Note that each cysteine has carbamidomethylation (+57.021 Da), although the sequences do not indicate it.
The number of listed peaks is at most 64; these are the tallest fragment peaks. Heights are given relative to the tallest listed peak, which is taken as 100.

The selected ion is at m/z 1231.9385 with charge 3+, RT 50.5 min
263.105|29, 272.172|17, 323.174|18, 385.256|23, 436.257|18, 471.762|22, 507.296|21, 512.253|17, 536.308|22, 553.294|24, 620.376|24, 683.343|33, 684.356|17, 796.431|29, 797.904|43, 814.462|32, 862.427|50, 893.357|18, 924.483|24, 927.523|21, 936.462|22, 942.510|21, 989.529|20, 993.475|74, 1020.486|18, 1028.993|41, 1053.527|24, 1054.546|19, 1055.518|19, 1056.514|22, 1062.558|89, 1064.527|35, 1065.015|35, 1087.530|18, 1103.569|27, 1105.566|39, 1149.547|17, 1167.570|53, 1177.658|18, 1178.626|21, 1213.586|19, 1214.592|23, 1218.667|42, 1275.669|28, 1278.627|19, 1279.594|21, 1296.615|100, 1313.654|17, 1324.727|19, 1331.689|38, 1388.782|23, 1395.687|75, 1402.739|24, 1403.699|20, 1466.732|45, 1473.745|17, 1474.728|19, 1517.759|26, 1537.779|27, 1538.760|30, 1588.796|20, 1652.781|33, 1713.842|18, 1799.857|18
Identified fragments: {"536.308": "y4", "683.343": "y5 +M[Oxidation]", "796.431": "y6 +L", "924.483": "y7 +Q", "1053.527": "y8 +E", "1167.570": "y9 +N", "1296.615": "y10 +E", "1395.687": "y11 +V", "1466.732": "y12 +A", "1537.779": "y13 +A", "1652.781": "y14 +D", "1799.857": "y15 +F", "989.529": "y8-CH4SO", "1103.569": "y9-CH4SO", "1149.547": "y9-H2O", "1279.594": "y10-NH3", "1331.689": "y11-CH4SO", "1588.796": "y14-CH4SO", "323.174": "int PPQ", "436.257": "int PPQL", "507.296": "int PPQLA"}
Possible identities:
1) GVPPQLAKGHQYLGGFDEFDAAVENEQLM[Oxidation]EFLK	90%
Modifications: oxidation on M29 | Elemental formula: C167H249N41O52S | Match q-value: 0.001 | Observed mass: 3692.794 Da

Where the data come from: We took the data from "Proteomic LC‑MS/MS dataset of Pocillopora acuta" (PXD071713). The sample is from Pocillopora acuta. Conditions of this sample: material: whole larvae (pool of 10); time: stage 4 settler. Digestion of the proteins employed trypsin. The instrument was Q Exactive HF, and the fragmentation method was HCD.